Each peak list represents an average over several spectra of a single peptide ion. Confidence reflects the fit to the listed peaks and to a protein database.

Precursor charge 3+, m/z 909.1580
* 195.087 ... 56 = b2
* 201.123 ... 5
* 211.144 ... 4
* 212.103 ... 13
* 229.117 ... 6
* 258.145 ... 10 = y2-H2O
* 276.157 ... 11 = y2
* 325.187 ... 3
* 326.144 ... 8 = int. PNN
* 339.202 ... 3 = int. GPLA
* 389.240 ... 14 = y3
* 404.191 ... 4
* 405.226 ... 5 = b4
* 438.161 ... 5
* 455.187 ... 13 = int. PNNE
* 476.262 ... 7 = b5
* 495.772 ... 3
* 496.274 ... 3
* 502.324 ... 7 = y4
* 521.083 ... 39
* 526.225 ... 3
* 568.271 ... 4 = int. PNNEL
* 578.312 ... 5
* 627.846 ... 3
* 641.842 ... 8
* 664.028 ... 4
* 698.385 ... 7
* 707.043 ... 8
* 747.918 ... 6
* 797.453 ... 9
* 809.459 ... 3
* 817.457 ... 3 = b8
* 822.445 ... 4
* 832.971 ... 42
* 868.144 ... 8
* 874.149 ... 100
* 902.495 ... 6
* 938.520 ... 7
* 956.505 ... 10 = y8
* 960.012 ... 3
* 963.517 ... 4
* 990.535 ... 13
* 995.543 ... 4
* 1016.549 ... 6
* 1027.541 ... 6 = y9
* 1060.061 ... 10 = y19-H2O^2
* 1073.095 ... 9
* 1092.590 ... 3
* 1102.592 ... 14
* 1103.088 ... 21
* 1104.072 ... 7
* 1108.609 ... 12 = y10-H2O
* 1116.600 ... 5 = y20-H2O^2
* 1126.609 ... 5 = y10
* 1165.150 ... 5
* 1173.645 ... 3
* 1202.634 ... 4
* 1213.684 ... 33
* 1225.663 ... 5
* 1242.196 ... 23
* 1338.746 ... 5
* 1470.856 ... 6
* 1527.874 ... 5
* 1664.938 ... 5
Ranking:
1. HGPLALIDADM(+57.02)PVIVVAPNNELLEK | 90%
2. HGPLALIDAD(+57.02)MPVIVVAPNNELLEK | 5%
Positional isomers that this scan does not fully resolve.
Formula: C122H201N31O37S
Residues the ladder does not order: H1-G2, P3-L4, L6-D8, A9-V15, P18-E21, E24-K25

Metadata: The sample is from Escherichia coli. Fragmentation was carried out by HCD.